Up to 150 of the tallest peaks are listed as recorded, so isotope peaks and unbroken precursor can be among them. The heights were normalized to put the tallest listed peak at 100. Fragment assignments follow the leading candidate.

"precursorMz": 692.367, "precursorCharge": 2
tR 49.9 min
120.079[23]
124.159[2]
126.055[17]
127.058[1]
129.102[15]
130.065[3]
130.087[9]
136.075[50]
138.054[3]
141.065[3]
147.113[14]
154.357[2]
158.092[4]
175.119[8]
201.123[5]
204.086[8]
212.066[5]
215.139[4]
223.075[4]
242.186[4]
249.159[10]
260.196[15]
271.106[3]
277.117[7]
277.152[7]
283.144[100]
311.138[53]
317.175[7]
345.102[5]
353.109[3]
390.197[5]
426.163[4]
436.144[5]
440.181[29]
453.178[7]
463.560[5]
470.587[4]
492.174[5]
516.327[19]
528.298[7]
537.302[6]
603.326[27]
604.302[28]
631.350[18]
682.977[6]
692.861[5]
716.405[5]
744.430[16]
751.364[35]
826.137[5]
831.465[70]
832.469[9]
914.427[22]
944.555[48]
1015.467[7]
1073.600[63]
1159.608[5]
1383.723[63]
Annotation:
y1	175.119
y4	516.327
y5	631.350
y6	744.430
y7	831.465
y8	944.555
y9	1073.600
y9²⁺	537.302
b2	311.138
b3	440.181
y1-NH3	158.092
y9-H2O²⁺	528.298
a2	283.144
precursor	1383.723
internal LS	201.123
internal FE	277.117
imm F	120.079
imm Y	136.075
y7+i	832.469
Putative peptide: YFELSLDNKVR
Est. probability: 0.99
PTMs: none
Matched intensity: 65%
Bonds covered: 7 of 10
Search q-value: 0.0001
Precursor neutral mass: 1382.719 Da
Stretches of unproven order: Y1-F2, N8-V10

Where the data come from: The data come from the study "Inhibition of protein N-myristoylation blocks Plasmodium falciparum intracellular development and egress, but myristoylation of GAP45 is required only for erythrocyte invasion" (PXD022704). The sample under study is from Plasmodium falciparum 3D7. Recorded for this sample: strain: 3D7; material: schizont-stage parasites (saponin-lysed infected erythrocytes); treatment: vehicle (DMSO); time: 11 hours labelling, 34 to 45 hours post-invasion; medium: RPMI 1640 with Albumax II; extract: YnMyr-labelled proteins, neutravidin enriched. The proteins had been digested by trypsin. Source instrument: Q Exactive.